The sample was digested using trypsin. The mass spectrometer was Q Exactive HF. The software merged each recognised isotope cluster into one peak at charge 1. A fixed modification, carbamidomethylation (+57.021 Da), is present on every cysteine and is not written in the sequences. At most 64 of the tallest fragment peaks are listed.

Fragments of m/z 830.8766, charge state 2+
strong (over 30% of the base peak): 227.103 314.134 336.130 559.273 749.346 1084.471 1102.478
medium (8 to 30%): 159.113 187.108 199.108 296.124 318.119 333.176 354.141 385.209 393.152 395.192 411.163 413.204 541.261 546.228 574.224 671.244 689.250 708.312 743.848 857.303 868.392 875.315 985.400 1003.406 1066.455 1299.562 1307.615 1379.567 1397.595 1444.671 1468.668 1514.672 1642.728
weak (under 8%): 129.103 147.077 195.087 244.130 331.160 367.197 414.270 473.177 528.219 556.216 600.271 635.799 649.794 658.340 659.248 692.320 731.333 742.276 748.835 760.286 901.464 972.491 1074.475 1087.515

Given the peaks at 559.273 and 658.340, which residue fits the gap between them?
The spacing of 99.067 matches valine (V), whose residue mass is 99.068.

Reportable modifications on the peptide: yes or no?
Modifications to report: none.

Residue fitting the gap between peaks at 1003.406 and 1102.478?
Gap 99.072: valine (V), residue mass 99.068.

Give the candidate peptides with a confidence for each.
{"ESHGYDADKVPESVGA": 0.99}

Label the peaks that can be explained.
ion	m/z
y2	147.077
int. SV-CO	159.113
int. SV	187.108
int. HG	195.087
int. PE-CO	199.108
int. PE	227.103
int. DK	244.130
int. PES-H2O	296.124
int. PES	314.134
y4	333.176
b3-H2O	336.130
b3	354.141
y8-NH3 2+	385.209
b4-H2O	393.152
b4	411.163
int. VPES	413.204
int. HGYD	473.177
y6-H2O	541.261
a5	546.228
b5-H2O	556.216
y6	559.273
b5	574.224
b11 2+	600.271
y7	658.340
b6-H2O	671.244
b6	689.250
b13 2+	708.312
b7-H2O	742.276
b14-H2O 2+	748.835
b7	760.286
b8-H2O	857.303
b8	875.315
y9	901.464
y10	972.491
b9-H2O	985.400
b9	1003.406
b10-H2O	1084.471
y11	1087.515
b10	1102.478
y13	1307.615
b13-H2O	1397.595
y14	1444.671
b14	1514.672

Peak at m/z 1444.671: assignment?
The ion at m/z 1444.671 is y14, corresponding to the last 14 residues (HGYDADKVPESVGA), charge 1+.

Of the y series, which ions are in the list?
y2, y4, y6, y7, y9, y10, y11, y13 and y14.